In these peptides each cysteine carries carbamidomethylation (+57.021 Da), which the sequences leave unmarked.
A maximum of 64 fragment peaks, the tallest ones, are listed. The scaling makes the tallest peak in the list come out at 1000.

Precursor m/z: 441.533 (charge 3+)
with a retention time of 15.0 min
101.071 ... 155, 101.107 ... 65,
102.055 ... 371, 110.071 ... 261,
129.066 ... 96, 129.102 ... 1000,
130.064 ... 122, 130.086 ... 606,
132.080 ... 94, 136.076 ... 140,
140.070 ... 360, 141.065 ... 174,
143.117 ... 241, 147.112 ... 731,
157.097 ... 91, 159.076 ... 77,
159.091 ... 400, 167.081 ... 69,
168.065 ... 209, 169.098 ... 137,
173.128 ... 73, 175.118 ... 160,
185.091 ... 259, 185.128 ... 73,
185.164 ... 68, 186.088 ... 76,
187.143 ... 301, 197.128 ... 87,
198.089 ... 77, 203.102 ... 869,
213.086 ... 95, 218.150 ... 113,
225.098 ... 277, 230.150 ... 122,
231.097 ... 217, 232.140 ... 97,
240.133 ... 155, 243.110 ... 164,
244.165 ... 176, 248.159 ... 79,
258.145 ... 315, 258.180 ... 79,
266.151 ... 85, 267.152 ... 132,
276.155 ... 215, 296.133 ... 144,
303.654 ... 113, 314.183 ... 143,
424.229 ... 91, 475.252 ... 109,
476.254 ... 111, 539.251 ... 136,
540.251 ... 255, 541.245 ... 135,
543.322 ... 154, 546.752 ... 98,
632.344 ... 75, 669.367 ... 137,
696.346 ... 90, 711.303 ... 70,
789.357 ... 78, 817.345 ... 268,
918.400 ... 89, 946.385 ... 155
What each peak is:
101.107 imm(K)
102.055 imm(E)
129.102 y1-H2O
130.086 y1-NH3
147.112 y1
159.091 imm(W)
203.102 y3(2+)
213.086 b2-H2O
231.097 b2
258.145 y2-H2O
276.155 y2
546.752 y8(2+)
789.357 b6
918.400 b7
Best match: TEWSREEEEK [0.99]
Molecular formula: C55H83N15O23
Calculated monoisotopic mass: 1321.5786 Da
Intensity explained: 42%
From protein: Cell division cycle 5-like protein (CDC5L, Q99459)
Protein's organism: Homo sapiens
Precursor neutral mass: 1321.577 Da
Residues the ladder does not order: T1-E2, W3-E6

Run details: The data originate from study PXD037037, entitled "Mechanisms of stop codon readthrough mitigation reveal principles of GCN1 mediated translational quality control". The study's record names Caenorhabditis elegans and Homo sapiens. Digestion of the proteins employed trypsin. Measured on Q Exactive HF (HCD).